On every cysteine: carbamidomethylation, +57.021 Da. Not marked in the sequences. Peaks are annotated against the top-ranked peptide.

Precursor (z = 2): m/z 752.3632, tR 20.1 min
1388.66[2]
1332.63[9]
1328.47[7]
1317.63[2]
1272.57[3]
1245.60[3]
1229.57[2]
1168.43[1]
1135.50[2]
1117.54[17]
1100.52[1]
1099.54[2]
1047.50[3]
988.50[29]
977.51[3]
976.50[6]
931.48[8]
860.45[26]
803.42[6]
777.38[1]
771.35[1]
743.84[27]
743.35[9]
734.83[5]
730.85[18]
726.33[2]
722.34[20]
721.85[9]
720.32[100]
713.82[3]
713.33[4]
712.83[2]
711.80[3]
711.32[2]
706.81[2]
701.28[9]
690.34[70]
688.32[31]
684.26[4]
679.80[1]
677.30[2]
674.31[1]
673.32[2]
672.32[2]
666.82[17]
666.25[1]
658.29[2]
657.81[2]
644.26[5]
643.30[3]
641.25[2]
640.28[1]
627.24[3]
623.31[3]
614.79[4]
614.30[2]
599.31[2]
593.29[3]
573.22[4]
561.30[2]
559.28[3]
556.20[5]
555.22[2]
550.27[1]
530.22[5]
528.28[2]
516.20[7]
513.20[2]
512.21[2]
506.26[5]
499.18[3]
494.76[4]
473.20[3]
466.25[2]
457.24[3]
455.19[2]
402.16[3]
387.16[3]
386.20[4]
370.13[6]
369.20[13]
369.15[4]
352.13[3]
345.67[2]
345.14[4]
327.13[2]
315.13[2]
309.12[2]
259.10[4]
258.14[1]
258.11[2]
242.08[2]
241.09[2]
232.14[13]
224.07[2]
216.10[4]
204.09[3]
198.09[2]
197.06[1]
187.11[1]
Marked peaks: 232.14 = y2 +GR | 369.20 = y3 +H | 506.26 = y4 +H | 593.29 = y5 +S | 690.34 = y6 +P | 803.42 = y7 +L | 860.45 = y8 +G | 931.48 = y9 +A | 466.25 = y9(2+) | 988.50 = y10 +G | 494.76 = y10(2+) | 1117.54 = y11 +E | 559.28 = y11(2+) | 1245.60 = y12 +Q | 623.31 = y12(2+) | 1332.63 = y13 +S | 666.82 = y13(2+) | 259.10 = b2 +(carb)-QS | 387.16 = b3 +Q | 516.20 = b4 +E | 573.22 = b5 +G | 644.26 = b6 +A | 701.28 = b7 +G | 1135.50 = b11 | 1272.57 = b12 +H | 672.32 = y6-H2O | 673.32 = y6-NH3 | 457.24 = y9-H2O(2+) | 1099.54 = y11-H2O | 1100.52 = y11-NH3 | 550.27 = y11-H2O(2+) | 614.30 = y12-H2O(2+) | 614.79 = y12-NH3(2+) | 657.81 = y13-H2O(2+) | 241.09 = b2-H2O | 242.08 = b2-NH3 | 369.15 = b3-H2O | 370.13 = b3-NH3 | 499.18 = b4-NH3 | 555.22 = b5-H2O | 556.20 = b5-NH3 | 627.24 = b6-NH3 | 684.26 = b7-NH3 | 743.35 = p-H2O(2+) | 743.84 = p-NH3(2+) | 198.09 = internal SQ-H2O | 216.10 = internal SQ | 315.13 = internal QEG | 327.13 = internal SQE-H2O | 345.14 = internal SQE | 402.16 = internal SQEG
Top candidate: (carb)-QSQEGAGLPSHHGR (0.90)
Modifications: carbamylation on the N-terminus
Monoisotopic mass: 1502.6975 Da
Error: +9.6 ppm
Share of listed intensity explained: 57%
Cleavages seen: 12 of 13
Source protein: Transcription factor AP-2 gamma (TFAP2C, Q92754)
Residues: 107-120
Organism: Homo sapiens
Measured neutral mass: 1502.712 Da
Order not fixed by the main ion series: G13-R14

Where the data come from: Organism(s): Homo sapiens. Sample conditions: strain: BT-474; material: cultured breast cancer cells; extract: full proteome, hydrophilic strong anion exchange fractionation; fraction: 4. The peptides come from proteins digested with trypsin. Acquired with HCD fragmentation.